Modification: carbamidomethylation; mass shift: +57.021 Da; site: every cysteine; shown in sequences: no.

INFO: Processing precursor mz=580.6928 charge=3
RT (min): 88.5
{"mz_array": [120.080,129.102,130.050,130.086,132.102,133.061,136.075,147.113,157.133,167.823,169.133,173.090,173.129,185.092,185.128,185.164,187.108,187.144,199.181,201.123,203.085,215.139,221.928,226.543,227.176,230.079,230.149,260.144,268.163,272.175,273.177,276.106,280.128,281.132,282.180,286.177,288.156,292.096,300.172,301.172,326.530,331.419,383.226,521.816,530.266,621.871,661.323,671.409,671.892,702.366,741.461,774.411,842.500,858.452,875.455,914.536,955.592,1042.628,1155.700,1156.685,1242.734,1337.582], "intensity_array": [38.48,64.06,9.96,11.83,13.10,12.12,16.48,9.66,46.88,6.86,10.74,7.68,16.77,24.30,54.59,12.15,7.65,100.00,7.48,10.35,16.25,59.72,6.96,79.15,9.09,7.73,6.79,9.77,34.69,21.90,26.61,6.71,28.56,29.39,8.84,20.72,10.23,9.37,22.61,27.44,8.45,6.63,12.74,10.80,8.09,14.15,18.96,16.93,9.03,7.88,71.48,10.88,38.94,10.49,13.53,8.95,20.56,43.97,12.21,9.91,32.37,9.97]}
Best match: IATLVSLSLTPLRIDK
Reliability: very strong, 99%
Error: +0.5 ppm
Precursor neutral mass: 1739.057 Da
Explained peaks: 147.113 = y1, 741.461 = y6, 842.500 = y7, 955.592 = y8, 1042.628 = y9, 521.816 = y9++, 1155.700 = y10, 1242.734 = y11, 621.871 = y11++, 671.409 = y12++, 185.128 = b2, 286.177 = b3, 129.102 = y1-H2O, 130.086 = y1-NH3, 268.163 = b3-H2O, 157.133 = a2, 288.156 = int. SLS

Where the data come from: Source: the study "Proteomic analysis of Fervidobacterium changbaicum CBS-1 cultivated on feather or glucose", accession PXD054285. The sample under study is from Fervidobacterium changbaicum. Bead-beating protein extraction, short SDS-PAGE migration, single band excision, cysteine alkylation, trypsin digestion; Exploris 480 data-dependent acquisition, label-free spectral counting. Experimental condition: strain: CBS-1; genome: CP026721. Enzymatic digestion was performed using trypsin. The instrument used was Orbitrap Exploris 480.